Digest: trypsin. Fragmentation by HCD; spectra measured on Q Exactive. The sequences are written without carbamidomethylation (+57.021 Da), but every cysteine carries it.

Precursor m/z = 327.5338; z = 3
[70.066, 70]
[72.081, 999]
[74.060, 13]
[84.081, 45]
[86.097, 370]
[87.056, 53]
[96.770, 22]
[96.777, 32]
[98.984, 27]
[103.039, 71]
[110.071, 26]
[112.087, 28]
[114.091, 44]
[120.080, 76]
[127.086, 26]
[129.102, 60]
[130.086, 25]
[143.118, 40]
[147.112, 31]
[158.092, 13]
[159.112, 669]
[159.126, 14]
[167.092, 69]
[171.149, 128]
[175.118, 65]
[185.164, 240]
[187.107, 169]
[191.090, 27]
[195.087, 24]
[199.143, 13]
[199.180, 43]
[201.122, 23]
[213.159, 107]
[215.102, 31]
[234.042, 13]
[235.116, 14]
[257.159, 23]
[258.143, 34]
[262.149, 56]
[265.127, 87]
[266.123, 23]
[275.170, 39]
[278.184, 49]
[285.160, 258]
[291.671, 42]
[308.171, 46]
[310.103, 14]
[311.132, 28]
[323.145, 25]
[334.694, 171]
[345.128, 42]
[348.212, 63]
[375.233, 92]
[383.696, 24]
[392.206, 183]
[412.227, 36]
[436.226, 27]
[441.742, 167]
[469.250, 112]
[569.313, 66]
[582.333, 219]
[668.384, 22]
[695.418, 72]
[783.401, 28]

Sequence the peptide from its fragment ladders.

The neutral mass of the precursor (m/z 327.5338, 3+) is 979.580 Da.

y series, read from the C-terminus, beginning at water plus a proton (19.018):
y1 147.112: +128.094 = K
y2 275.170: +128.058 = Q
y3 412.227: +137.057 = H
y4 469.250: +57.023 = G
y5 582.333: +113.083 = L/I
y6 695.418: +113.085 = L/I
Final y -> MH+: 285.17 = residues left unassigned

These steps get as far as {285.17}LLGHQK, leaving the gaps open. Mass does not tell L from I, so L stands for either.

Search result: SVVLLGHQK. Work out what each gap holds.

285.17: SVV, 285.169 by calculation
The whole peptide comes to 979.581 Da, against 979.580 measured.

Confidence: secure
Fragment matches: Imm-V 72.081, y1^2 74.060, Imm-K-NH3 84.081, Imm-L/I 86.097, Imm-H 110.071, y1-H2O 129.102, y1-NH3 130.086, y1 147.112, a2 159.112, int. GH-CO 167.092, int. VV-CO 171.149, int. VL-CO 185.164, b2 187.107, int. GH 195.087, int. VV 199.143, int. VL 213.159, y2-H2O 257.159, y2-NH3 258.143, int. HQ 266.123, y2 275.170, y5^2 291.671, int. LGH 308.171, int. GHQ 323.145, y6^2 348.212, y3 412.227, int. LGHQ 436.226, y4 469.250, y5 582.333, y6 695.418